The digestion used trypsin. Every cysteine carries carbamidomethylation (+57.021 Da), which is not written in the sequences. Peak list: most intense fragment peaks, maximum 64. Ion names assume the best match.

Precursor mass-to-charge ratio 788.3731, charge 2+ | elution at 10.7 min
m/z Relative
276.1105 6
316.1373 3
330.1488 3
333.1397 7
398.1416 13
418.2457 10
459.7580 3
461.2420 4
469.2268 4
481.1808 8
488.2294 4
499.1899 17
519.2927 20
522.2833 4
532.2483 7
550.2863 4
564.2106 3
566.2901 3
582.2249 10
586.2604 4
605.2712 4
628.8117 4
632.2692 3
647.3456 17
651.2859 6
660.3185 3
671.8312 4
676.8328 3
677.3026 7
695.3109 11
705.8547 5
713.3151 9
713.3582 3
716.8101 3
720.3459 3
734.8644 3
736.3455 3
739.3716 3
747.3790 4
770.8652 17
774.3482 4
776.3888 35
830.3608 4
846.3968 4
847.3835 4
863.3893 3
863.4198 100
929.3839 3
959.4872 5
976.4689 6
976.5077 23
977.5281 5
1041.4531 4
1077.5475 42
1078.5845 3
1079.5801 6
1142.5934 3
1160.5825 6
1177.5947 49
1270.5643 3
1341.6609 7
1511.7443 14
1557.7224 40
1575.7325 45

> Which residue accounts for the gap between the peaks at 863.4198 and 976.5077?
The peaks are 113.0879 apart, matching leucine or isoleucine (L/I) with residue mass 113.0841.

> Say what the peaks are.
418.25: y4
519.29: y5 +T
647.35: y6 +Q
776.39: y7 +E
863.42: y8 +S
976.51: y9 +L
1077.55: y10 +T
1341.66: y12 +YT
398.14: b3 +M[Oxidation]SY
499.19: b4 +T
713.32: b6 +TL
929.38: b8 +SE
846.40: y8-NH3
959.49: y9-NH3
1160.58: y11-H2O
705.85: y13-H2O++
481.18: b4-H2O
582.22: b5-H2O
695.31: b6-H2O
736.35: b7-CH4SO
1575.73: p

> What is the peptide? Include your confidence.
- M[Oxidation]SYTTLSEQTGVSR (confidence 99%)

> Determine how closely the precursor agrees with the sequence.
Theoretical m/z 788.3696; mass error +4.4 ppm.

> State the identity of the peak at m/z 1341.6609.
For m/z 1341.6609, the assignment is y12: the last 12 residues (YTTLSEQTGVSR), charge 1+.

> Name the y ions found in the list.
y4, y5, y6, y7, y8, y9, y10 and y12.